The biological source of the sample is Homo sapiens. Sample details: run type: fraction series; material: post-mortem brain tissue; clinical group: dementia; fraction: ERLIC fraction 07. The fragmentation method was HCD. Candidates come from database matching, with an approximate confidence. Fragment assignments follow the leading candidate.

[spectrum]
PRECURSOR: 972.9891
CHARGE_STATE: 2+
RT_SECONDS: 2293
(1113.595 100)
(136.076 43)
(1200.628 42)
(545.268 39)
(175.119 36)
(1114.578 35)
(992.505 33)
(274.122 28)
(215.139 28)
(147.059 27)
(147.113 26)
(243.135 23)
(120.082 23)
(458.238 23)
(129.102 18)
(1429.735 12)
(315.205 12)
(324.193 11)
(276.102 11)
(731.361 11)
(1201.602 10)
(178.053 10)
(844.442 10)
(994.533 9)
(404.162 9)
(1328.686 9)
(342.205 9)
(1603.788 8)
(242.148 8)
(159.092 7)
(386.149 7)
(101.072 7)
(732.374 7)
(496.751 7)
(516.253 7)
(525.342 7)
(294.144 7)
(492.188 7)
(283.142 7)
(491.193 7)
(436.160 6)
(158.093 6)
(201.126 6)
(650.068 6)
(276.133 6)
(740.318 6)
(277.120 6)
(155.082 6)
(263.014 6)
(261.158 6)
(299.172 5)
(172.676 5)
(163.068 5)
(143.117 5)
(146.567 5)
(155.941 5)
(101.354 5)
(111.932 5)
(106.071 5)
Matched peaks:
ion	m/z
imm Q	101.07
y1-NH3	158.09
y1	175.12
y4	458.24
b4	516.25
y5	545.27
y11	1113.60
y12	1200.63
y13	1328.69
y14	1429.74
Proposed sequence: [+43.0058]-EIVMTQSPATLSVSPGER [99%]
Chemical formula: C81H137N23O30S
Monoisotopic mass: 1943.9622 Da
Precursor mass error: +0.7 ppm
Share of listed intensity explained: 33%
Precursor neutral mass: 1943.964 Da
Residues the ladder does not order: E1-M4, P8-V13, P15-E17